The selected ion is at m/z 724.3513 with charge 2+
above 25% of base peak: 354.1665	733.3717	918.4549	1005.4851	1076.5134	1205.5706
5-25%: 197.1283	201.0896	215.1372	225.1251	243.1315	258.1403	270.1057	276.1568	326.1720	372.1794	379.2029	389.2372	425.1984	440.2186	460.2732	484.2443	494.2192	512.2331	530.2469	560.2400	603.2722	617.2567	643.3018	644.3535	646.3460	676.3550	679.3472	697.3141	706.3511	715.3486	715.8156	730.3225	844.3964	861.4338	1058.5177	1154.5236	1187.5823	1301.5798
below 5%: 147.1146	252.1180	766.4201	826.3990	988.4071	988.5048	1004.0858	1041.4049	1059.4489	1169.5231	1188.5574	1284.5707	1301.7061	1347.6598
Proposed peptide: ELEASGQSGEALEK (prob. 99%)
Modifications: none
Molecular formula: C59H98N16O26
Calculated mass: 1446.6838 Da
Bond coverage: 11 of 13
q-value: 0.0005
Annotated peaks:
| m/z | ion |
|---|---|
| 147.1146 | y(1) |
| 215.1372 | a(2) |
| 225.1251 | b(2)-H2O |
| 243.1315 | b(2) |
| 258.1403 | y(2)-H2O |
| 276.1568 | y(2) |
| 354.1665 | b(3)-H2O |
| 372.1794 | b(3) |
| 389.2372 | y(3) |
| 425.1984 | b(4)-H2O |
| 460.2732 | y(4) |
| 512.2331 | b(5)-H2O |
| 530.2469 | b(5) |
| 646.3460 | y(6) |
| 697.3141 | b(7)-H2O |
| 715.3486 | parent-H2O²⁺ |
| 733.3717 | y(7) |
| 844.3964 | y(8)-NH3 |
| 861.4338 | y(8) |
| 918.4549 | y(9) |
| 988.4071 | b(10) |
| 1005.4851 | y(10) |
| 1058.5177 | y(11)-H2O |
| 1059.4489 | b(11) |
| 1076.5134 | y(11) |
| 1154.5236 | b(12)-H2O |
| 1188.5574 | y(12)-NH3 |
| 1205.5706 | y(12) |
| 1284.5707 | b(13)-NH3 |
| 1301.5798 | b(13) |

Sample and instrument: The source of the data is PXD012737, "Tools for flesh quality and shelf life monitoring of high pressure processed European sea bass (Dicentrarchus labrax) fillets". The origin of the sample is Dicentrarchus labrax. Conditions of this sample: run type: pooled QC. Proteins were subjected to digestion with trypsin. Instrument: TripleTOF 5600.